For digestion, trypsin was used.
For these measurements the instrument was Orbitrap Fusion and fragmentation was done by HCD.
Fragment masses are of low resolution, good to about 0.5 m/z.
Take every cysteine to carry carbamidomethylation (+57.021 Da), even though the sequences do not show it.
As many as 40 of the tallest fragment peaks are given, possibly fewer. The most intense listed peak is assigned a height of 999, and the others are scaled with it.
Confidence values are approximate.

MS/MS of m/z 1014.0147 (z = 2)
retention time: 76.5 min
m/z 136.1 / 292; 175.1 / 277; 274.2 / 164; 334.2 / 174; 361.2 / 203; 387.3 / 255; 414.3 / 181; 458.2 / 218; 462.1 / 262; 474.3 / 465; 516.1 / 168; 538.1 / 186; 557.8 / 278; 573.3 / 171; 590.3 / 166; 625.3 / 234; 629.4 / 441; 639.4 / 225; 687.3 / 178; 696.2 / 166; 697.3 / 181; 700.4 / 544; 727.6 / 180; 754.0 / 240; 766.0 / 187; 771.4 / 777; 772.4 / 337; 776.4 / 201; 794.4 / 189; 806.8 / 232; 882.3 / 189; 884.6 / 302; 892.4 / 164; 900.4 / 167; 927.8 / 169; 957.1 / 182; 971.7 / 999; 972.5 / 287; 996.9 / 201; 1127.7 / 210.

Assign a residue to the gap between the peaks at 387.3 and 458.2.
The gap comes to 70.9. The residue that fits is alanine (A), residue mass 71.0.

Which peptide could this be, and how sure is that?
{"GASYTYADAGVSIAAGNALVR": "secure"}

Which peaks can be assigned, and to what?
136.1	immonium Y
175.1	y1
274.2	y2
361.2	b4-H2O
387.3	y3
458.2	y4
462.1	b5-H2O
625.3	b6-H2O
629.4	y6
696.2	b7-H2O
700.4	y7
771.4	y8
772.4	y8 13C
882.3	b9-H2O
884.6	y9
900.4	b9
971.7	y10
972.5	y10 13C
1127.7	y12

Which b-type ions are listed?
b9.

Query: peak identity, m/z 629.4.
m/z 629.4 is due to y6, that is, the last 6 residues (GNALVR), charge 1+.